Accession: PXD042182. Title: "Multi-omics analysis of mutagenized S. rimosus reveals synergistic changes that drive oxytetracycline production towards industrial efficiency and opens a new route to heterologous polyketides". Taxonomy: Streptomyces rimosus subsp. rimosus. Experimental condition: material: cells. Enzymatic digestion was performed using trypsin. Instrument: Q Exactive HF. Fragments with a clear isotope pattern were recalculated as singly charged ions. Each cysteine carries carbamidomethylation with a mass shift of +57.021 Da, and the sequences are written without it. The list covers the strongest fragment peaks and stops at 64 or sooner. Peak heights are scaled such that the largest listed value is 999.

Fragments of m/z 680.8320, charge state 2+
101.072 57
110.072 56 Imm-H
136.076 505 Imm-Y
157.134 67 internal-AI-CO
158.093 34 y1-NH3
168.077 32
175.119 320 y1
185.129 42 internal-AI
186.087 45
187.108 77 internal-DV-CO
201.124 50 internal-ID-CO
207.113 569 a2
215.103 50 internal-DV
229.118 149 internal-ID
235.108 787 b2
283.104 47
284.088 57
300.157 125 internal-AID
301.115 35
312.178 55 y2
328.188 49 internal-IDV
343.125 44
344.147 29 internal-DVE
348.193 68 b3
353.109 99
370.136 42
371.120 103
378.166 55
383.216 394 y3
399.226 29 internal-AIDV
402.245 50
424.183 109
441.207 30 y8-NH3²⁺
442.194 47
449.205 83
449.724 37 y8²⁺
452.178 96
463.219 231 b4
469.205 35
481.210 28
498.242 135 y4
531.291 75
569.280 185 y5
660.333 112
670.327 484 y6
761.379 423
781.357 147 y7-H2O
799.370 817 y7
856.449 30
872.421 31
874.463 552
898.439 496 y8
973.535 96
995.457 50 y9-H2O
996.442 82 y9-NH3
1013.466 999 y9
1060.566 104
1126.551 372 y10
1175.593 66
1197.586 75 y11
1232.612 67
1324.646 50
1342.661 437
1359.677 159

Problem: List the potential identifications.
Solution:
  YAIDVETADAHR	90%

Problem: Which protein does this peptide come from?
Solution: Acetate kinase (ackA, A0ABY3Z043), residues 167 to 178.

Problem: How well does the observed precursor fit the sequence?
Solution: m/z (calc) = 680.8282; error = +5.5 ppm.

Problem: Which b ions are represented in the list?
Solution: b2, b3 and b4.